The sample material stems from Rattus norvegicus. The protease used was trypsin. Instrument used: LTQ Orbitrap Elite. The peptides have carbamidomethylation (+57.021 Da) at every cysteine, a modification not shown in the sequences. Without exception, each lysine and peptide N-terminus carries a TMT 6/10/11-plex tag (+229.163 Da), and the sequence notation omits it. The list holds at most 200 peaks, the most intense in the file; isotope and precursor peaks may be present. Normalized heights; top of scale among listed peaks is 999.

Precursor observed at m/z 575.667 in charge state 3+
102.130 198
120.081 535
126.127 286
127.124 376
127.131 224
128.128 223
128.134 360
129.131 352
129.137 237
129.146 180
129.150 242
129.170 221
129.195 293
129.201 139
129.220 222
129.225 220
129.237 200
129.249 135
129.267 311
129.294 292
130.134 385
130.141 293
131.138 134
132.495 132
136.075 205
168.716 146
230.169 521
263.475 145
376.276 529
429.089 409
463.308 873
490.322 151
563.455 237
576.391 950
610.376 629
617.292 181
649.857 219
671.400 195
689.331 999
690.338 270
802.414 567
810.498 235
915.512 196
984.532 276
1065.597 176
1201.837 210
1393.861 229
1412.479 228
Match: NESEILSLFSK (prob. 0.99)
Mods: only the fixed ones
Elemental formula: C72[13C]8H131N15[15N]2O24
Theoretical neutral mass: 1723.9762 Da
Share of listed intensity explained: 55%
Cleavages seen: 6 of 10
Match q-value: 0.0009
Precursor neutral mass: 1723.979 Da
Ions assigned: 376.276 y_1; 463.308 y_2; 610.376 y_3; 810.498 y_5; 689.331 b_4; 802.414 b_5; 120.081 immonium F; 230.169 tag ion; 126.127 tag reporter; 127.124 tag reporter; 127.131 tag reporter; 128.128 tag reporter; 128.134 tag reporter; 129.131 tag reporter; 129.137 tag reporter; 129.146 tag reporter; 130.134 tag reporter; 130.141 tag reporter; 131.138 tag reporter; 690.338 b_4 13C